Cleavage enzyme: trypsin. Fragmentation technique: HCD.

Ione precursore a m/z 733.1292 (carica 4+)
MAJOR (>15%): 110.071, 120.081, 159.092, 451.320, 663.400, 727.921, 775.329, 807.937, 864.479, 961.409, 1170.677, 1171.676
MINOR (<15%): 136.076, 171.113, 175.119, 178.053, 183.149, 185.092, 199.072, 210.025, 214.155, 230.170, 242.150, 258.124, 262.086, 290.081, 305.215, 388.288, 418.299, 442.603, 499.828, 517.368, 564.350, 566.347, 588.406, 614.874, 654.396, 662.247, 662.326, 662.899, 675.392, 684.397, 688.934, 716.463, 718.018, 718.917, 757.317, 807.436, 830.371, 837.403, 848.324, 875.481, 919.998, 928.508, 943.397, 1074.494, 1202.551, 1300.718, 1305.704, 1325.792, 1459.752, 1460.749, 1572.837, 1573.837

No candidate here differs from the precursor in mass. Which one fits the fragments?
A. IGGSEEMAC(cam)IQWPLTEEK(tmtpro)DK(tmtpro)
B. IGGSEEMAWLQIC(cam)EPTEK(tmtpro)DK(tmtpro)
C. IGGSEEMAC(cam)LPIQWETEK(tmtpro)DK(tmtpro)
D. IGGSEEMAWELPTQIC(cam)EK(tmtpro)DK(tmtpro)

Option B: IGGSEEMAWLQIC(cam)EPTEK(tmtpro)DK(tmtpro). Matching b and y ions: 6 for A, 17 for B, 7 for C and 7 for D.

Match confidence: very high
Assigned peaks: y1 451.320, y2 566.347, y3++ 499.828, y4++ 564.350, y5++ 614.874, y6 1325.792, y6++ 663.400, y6+++ 442.603, y7++ 727.921, y8++ 807.937, y9++ 864.479, y10++ 928.508, b2 171.113, b8 775.329, b9 961.409, b10 1074.494, b11 1202.551, y6-H2O++ 654.396, y7-H2O++ 718.917, y10-NH3++ 919.998, b8-H2O 757.317, b9-H2O 943.397, internal-LQ-CO 214.155, internal-LQ 242.150, internal-AW 258.124, internal-C(cam)E-CO 262.086, internal-C(cam)E 290.081, internal-PTEK(tmtpro)D 875.481, imm(W) 159.092, intact tag 305.215